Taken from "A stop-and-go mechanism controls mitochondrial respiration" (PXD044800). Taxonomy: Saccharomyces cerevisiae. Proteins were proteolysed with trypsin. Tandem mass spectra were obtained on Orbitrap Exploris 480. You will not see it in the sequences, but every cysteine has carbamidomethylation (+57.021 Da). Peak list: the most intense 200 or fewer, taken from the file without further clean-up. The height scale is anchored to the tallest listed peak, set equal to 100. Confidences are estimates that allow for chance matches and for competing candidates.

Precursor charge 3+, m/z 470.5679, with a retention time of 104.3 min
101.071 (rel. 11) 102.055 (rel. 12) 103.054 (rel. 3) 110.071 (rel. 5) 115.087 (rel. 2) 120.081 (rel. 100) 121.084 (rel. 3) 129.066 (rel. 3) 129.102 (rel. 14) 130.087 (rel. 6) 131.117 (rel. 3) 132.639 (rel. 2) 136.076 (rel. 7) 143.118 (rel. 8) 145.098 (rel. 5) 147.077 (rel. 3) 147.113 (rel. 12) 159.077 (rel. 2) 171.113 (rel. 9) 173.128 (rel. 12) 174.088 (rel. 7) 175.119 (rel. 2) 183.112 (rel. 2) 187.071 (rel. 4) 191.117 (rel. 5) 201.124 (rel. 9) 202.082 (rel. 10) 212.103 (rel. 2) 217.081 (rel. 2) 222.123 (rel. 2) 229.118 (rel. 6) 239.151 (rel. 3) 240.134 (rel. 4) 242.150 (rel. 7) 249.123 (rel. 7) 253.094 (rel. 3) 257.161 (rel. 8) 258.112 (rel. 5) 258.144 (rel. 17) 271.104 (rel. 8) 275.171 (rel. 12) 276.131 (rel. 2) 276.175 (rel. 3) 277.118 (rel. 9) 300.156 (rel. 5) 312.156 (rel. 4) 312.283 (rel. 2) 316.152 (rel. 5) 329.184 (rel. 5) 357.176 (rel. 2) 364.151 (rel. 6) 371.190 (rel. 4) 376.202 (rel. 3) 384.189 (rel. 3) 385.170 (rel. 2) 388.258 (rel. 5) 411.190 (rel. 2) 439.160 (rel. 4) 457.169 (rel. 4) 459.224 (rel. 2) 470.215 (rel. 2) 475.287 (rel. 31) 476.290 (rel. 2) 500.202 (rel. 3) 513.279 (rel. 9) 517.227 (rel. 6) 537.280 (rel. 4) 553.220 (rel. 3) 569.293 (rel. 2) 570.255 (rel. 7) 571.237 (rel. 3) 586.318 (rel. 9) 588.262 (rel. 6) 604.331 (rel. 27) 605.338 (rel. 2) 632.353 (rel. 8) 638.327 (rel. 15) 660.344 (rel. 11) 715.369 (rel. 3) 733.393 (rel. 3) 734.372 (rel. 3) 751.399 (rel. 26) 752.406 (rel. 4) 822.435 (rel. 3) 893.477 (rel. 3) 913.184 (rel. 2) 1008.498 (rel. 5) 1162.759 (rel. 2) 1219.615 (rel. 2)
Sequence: NSSIDAAFQ(+0.98)SLQK (0.99)
Molecular formula: C60H96N16O23; Theoretical neutral mass: 1408.6834 Da; Precursor error: -1.1 ppm; Matched intensity: 72%; Bonds covered: 10 of 12; Observed mass: 1408.682 Da; Residues whose order the peaks leave open: N1-S2, S3-I4
Explained peaks:
120.081 → immonium F
475.287 → y4
604.331 → y5
751.399 → y6
258.144 → y2-NH3
129.102 → y1-H2O
173.128 → int SI-CO
147.113 → y1
275.171 → y2
101.071 → immonium Q
202.082 → b2
586.318 → y5-H2O
201.124 → int SI
277.118 → int FQ(+0.98)
257.161 → y2-H2O
271.104 → b3-H2O
249.123 → int FQ(+0.98)-CO
242.150 → int LQ
570.255 → b6-H2O
174.088 → a2
517.227 → b5
588.262 → b6
130.087 → y1-NH3
229.118 → int ID
364.151 → int FQ(+0.98)S
329.184 → int SLQ
300.156 → int IDA
388.258 → y3
316.152 → int SID
1008.498 → y9
187.071 → int DA
371.190 → int IDAA
752.406 → y6 isotope
121.084 → immonium F isotope
893.477 → y8
276.175 → y2 isotope
384.189 → b4-H2O
571.237 → b6-NH3
734.372 → y6-NH3
376.202 → y6++
500.202 → b5-NH3
733.393 → y6-H2O
822.435 → y7
385.170 → b4-NH3
183.112 → int SI-H2O
476.290 → y4 isotope
605.338 → y5 isotope
217.081 → int Q(+0.98)S
159.077 → int DA-CO